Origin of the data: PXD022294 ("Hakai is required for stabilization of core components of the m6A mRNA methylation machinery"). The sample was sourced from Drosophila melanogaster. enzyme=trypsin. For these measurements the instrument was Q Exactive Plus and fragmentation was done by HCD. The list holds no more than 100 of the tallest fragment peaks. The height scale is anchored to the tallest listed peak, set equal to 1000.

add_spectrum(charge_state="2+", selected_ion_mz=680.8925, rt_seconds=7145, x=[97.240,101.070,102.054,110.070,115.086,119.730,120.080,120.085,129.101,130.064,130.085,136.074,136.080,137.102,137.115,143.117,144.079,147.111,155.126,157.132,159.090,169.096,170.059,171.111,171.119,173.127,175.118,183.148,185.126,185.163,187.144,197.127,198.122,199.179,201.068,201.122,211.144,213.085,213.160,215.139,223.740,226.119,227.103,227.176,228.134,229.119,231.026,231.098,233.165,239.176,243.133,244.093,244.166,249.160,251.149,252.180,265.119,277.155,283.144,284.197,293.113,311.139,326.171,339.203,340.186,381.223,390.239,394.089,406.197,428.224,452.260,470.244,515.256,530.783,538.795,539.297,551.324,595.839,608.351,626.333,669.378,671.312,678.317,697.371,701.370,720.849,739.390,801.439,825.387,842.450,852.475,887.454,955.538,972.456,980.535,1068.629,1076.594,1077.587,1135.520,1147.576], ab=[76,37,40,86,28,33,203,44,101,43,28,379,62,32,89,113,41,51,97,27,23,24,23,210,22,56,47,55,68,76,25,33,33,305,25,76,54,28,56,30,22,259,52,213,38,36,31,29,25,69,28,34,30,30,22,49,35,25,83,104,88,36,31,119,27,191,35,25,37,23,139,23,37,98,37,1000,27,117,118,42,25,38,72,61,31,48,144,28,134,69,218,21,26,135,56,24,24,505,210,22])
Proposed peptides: {"GLLPQLMGVAPEK(+8)": "99%"}
Mods: a heavy SILAC label on K13
Elemental formula: C55[13C]6H105N13[15N]2O17S
Calculated monoisotopic mass: 1359.7676 Da
Precursor error: +2.1 ppm
Bond coverage: 10 of 12
Marked peaks:
101.070,immonium Q
102.054,immonium E
137.115,y1-H2O
143.117,a2
155.126,y1
171.111,b2
228.134,int(GVA)
284.197,b3
339.203,int(LPQ)
381.223,y3
452.260,y4
470.244,int(PQLM)
530.783,y10-NH3 2+
539.297,y10 2+
551.324,y5
595.839,y11 2+
608.351,y6
626.333,int(PQLMGV)
739.390,y7
852.475,y8
980.535,y9
1077.587,y10